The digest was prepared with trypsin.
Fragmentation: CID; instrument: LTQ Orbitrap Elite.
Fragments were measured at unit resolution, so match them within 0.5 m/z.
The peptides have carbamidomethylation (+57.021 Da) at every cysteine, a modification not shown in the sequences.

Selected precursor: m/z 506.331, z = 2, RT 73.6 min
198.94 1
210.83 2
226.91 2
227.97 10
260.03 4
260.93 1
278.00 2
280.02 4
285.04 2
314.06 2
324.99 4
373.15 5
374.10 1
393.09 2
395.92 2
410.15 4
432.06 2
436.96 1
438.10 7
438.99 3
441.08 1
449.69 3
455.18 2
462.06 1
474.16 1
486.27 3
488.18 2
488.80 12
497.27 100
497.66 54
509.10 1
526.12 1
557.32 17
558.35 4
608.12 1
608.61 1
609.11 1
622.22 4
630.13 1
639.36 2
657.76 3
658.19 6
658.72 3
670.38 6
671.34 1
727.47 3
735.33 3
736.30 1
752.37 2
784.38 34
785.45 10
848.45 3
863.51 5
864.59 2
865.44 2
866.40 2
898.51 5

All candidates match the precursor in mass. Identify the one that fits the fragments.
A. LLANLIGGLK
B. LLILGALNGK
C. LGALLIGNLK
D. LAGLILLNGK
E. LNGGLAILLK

E - LNGGLAILLK. Looking at matched b and y ions, we get 9 for A, 7 for B, 7 for C, 4 for D and 17 for E.

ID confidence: very high
Assignments: b2 at 227.97 | y2 at 260.03 | b3 at 285.04 | b4-NH3 at 324.99 | y3 at 373.15 | y3 iso1 at 374.10 | b5-NH3 at 438.10 | y9++ at 449.69 | b5 at 455.18 | y4 at 486.27 | precursor-H2O++ at 497.27 | y5 at 557.32 | y5 iso1 at 558.35 | b7-NH3 at 622.22 | y6 at 670.38 | y6 iso1 at 671.34 | y7 at 727.47 | b8-NH3 at 735.33 | b8-NH3 iso1 at 736.30 | y8 at 784.38 | y8 iso1 at 785.45 | b9-NH3 at 848.45 | y9 at 898.51